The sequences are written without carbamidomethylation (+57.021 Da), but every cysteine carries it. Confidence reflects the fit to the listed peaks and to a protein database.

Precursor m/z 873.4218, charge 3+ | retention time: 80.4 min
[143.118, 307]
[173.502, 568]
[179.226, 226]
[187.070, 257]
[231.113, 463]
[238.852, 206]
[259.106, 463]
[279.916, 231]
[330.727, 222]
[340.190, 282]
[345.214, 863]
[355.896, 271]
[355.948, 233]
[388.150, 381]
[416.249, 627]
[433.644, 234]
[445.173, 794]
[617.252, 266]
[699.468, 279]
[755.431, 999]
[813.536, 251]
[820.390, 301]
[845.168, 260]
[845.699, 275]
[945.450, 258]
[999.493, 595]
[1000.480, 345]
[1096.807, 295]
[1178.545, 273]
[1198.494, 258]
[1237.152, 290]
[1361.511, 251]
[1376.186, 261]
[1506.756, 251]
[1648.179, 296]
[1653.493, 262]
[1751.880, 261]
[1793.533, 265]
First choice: [Gln->pyro-Glu]-QFEGLSDDKLGFGLEDEPLEAPTK [0.90]
PTMs: cyclisation to pyroglutamate on the N-terminus; Molecular formula: C117H176N26O42; Monoisotopic mass: 2617.2435 Da; Error: +0.0 ppm; Explained intensity: 39%; Source protein: Erlin-2 (Erlin2, Q8BFZ9); Protein positions: 315-338; Measured neutral mass: 2617.244 Da
Labelled peaks: y3 at 345.214; y4 at 416.249; y7 at 755.431; y9 at 999.493; b2 at 259.106; b3 at 388.150; b4 at 445.173; a2 at 231.113

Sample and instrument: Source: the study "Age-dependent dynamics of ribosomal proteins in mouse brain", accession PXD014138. Species: Mus musculus. Sample conditions: strain: CD-1 IGS. Proteins were proteolysed with trypsin. Data acquired on Orbitrap Fusion.